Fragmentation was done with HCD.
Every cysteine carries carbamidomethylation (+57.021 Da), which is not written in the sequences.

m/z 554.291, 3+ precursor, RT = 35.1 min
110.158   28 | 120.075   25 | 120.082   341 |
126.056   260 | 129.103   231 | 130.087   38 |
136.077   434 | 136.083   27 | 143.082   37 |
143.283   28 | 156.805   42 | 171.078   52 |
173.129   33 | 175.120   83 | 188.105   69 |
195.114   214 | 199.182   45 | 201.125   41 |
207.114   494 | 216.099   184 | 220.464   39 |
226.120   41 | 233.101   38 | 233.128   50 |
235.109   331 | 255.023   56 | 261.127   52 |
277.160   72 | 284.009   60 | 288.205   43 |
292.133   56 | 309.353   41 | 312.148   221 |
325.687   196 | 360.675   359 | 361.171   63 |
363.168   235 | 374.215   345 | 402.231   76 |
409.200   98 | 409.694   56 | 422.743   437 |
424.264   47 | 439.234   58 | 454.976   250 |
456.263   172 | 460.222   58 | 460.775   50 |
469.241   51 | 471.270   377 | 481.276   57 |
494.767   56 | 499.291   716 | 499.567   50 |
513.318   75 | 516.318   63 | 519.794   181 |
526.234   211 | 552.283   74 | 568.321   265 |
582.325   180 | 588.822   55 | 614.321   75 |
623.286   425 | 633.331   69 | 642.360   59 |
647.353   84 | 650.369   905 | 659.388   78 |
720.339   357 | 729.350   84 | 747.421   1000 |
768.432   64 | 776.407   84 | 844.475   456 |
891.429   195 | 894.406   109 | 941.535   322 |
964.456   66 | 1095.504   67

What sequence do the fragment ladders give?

The 3+ precursor at m/z 554.291 corresponds to a neutral mass of 1659.851 Da.

For the y series, read from the C-terminus and start from water plus a proton (19.018):
y1 175.120: +156.102 = R
y? 456.263: +281.143 = a gap, left open
y? 650.369: +194.106 = perhaps P + P
y? 747.421: +97.052 = P
y? 844.475: +97.054 = P
y? 941.535: +97.060 = P
What remains between the final y ion and the whole peptide (MH+)? 719.32 = a gap, left open

b-ion ladder, read starting at the N-terminus, from a single proton (1.007):
b2 235.109: +234.102 = maybe A + Y, or F + S, or H + P; order not shown
b3 363.168: +128.059 = Q
b4 526.234: +163.066 = Y
b5 623.286: +97.052 = P
b6 720.339: +97.053 = P

These steps get as far as {234.102}QYPPPPP{194.106}{281.143}R, leaving the gaps open.

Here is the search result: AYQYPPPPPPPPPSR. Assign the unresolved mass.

234.102: AY, 234.100 by calculation
194.106: PP, 194.106 by calculation
281.143: PPS, 281.138 by calculation
Whole peptide: calculated 1659.841 Da, measured 1659.851.

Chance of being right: 0.99
Assignments: {"immonium Y": 136.08, "y1": 175.12, "int(PP)": 195.11, "a2": 207.11, "int(YP-CO)": 233.13, "b2": 235.11, "int(YP)": 261.13, "y5^2": 277.16, "int(YQ)": 292.13, "y6^2": 325.69, "b3": 363.17, "y7^2": 374.22, "y8^2": 422.74, "y4-NH3": 439.23, "y4": 456.26, "y9^2": 471.27, "y10^2": 519.79, "b4": 526.23, "y11^2": 568.32, "b5": 623.29, "y6": 650.37, "b6": 720.34, "y7": 747.42, "y8": 844.48, "y9": 941.54}